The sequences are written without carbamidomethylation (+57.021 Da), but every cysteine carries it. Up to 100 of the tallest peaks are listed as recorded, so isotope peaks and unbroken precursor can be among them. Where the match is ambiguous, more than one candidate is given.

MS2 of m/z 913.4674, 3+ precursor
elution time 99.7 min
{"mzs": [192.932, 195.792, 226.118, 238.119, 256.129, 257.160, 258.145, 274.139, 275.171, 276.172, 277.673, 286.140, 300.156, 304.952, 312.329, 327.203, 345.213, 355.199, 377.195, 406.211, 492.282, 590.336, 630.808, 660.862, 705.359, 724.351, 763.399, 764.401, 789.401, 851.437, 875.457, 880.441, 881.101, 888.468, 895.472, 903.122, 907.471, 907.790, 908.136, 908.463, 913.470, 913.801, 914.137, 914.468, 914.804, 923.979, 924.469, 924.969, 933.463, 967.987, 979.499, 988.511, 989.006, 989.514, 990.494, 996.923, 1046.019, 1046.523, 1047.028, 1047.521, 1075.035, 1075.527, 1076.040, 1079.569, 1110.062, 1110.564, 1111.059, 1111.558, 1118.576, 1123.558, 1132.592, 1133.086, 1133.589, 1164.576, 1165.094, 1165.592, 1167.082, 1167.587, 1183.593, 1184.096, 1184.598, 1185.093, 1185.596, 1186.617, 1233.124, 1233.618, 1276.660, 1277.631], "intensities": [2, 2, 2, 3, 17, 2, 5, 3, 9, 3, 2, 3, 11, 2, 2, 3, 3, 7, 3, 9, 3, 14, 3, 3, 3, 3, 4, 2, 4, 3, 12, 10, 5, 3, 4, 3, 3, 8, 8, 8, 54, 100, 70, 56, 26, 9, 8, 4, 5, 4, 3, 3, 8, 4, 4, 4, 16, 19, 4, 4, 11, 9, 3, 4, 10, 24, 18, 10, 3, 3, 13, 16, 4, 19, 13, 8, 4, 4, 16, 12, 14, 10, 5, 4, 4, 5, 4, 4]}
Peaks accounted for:
y2: 275.171
y3: 406.211
y5: 590.336
y6: 705.359
y8: 875.457
y9: 990.494
y16(2+): 888.468
y17(2+): 923.979
y18(2+): 988.511
y19(2+): 1046.019
y20(2+): 1110.062
y21(2+): 1183.593
y22(2+): 1233.124
y23(2+): 1276.660
y23(3+): 851.437
y24(3+): 880.441
b3: 274.139
b7: 763.399
b18(2+): 967.987
b20(2+): 1075.035
b21(2+): 1110.564
b22(2+): 1167.082
y2-18: 257.160
y2-17: 258.145
y18-18(2+): 979.499
b3-18: 256.129
b4-18: 355.199
precursor-18(3+): 907.471
precursor-17(3+): 907.790
precursor(3+): 913.470
internal-FK: 276.172
internal-DAV: 286.140
internal-DAL: 300.156
b7 13C: 764.401
precursor(3+) 13C: 913.801
precursor(3+) 13C2: 914.137
precursor(3+) 13C3: 914.468
y19(2+) 13C: 1046.523
y19(2+) 13C2: 1047.028
y19(2+) 13C3: 1047.521
b20(2+) 13C: 1075.527
b21(2+) 13C: 1111.059
b21(2+) 13C2: 1111.558
b22(2+) 13C: 1167.587
y21(2+) 13C: 1184.096
y21(2+) 13C2: 1184.598
y21(2+) 13C3: 1185.093
y22(2+) 13C: 1233.618
Peptide: VSSVFKDEATVRMAVQDAVDALMQK
Confidence in the match: 0.99
Elemental formula: C117H196N32O39S2
Calculated mass: 2737.3779 Da
Explained intensity: 74%
Bonds covered: 17 of 24
From protein: Ran GTPase-activating protein 1 (RANGAP1, P46060)
Residues: 476-500
Protein's organism: Homo sapiens
Observed mass: 2737.380 Da
Order not shown by the fragments: T10-Q16, Q24-K25

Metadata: Origin (species): Homo sapiens. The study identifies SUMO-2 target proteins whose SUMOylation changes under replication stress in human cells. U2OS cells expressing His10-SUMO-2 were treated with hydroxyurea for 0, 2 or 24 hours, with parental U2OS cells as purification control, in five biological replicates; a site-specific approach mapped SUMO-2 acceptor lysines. Recorded for this sample: strain: U2OS; treatment: untreated; time: 0 h; extract: His10-SUMO-2 conjugate purification (denaturing). The proteins had been digested by trypsin. Fragmentation technique: HCD.